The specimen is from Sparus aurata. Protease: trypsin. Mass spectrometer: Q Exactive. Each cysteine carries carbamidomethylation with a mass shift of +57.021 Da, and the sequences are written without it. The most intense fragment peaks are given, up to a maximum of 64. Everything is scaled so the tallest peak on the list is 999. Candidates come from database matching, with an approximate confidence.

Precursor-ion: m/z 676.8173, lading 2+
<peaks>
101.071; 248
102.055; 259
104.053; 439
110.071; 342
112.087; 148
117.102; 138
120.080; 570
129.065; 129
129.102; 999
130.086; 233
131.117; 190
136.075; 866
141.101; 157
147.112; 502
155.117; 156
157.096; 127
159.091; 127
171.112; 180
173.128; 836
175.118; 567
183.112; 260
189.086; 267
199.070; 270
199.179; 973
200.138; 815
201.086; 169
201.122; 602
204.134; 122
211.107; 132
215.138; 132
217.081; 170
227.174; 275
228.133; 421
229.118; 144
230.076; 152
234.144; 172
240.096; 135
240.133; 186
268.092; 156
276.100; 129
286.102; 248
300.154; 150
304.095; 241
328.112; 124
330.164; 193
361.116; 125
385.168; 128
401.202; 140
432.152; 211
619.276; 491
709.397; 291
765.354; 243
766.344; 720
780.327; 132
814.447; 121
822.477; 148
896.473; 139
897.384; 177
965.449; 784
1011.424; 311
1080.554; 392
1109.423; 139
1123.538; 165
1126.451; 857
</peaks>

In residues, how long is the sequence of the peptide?
Residues: 11.

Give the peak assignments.
y1 +R (175.118), y5 (619.276), y6 +F (766.344), y7 +M (897.384), y8 +N (1011.424), y9 +D (1126.451), b2 +II (227.174), y9-17 (1109.423), a2 (199.179), int DNM (361.116), immonium Q (101.071), immonium M (104.053), immonium R-17 (112.087), immonium F (120.080)

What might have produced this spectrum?
IIDNMFSNQDR
Match probability: 99%

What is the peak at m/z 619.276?
The peak at m/z 619.276 is the ion y5, which here means the last 5 residues (SNQDR), charge 1+.

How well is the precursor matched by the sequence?
The computed m/z is 676.8168; the error is therefore +0.7 ppm.

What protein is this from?
peptidylprolyl isomerase (FKBP9, A0A671TH76), residues 580 to 590.

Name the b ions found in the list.
b2.